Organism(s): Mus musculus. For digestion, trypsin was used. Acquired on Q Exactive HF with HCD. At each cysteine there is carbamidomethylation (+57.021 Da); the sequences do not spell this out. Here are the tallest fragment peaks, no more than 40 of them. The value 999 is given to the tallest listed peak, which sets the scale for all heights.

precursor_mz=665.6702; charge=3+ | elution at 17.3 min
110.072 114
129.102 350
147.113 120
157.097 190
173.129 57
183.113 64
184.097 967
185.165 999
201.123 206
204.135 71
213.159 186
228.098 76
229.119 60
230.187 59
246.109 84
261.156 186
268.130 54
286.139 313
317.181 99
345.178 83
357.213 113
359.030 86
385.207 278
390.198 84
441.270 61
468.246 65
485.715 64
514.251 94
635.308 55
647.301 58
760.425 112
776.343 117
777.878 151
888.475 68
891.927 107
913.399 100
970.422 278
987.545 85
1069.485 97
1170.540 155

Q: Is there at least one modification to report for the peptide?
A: Yes, it bears succinylation on K3.

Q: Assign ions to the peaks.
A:
147.11,y1
204.14,y2
261.16,y3
390.20,y4
647.30,y6
776.34,y7
913.40,y8
970.42,y9
485.72,y9++
1069.49,y10
1170.54,y11
635.31,y12++
777.88,y15++
891.93,y16++
213.16,b2
441.27,b3
129.10,y1-H2O
185.17,a2
157.10,internal GV
173.13,internal VT-CO
183.11,internal VT-H2O
201.12,internal VT
229.12,internal VE
286.14,internal K(succ)G
357.21,internal VTVG
385.21,internal K(succ)GV
514.25,internal K(succ)GVE
110.07,immonium H

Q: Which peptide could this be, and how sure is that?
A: VIK(succ)GVEVTVGHEQEEGGK
Assignment confidence: near certain

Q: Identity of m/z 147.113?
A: m/z 147.113 represents y1, namely the last residue (K), charge 1+.

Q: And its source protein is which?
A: Glutamine amidotransferase-like class 1 domain-containing protein 3, mitochondrial (Gatd3, Q9D172), residues 184 to 201 (shared; other genes: 1).

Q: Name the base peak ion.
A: You are looking at a2 at m/z 185.165, which corresponds to the first 2 residues (VI), charge 1+, minus CO.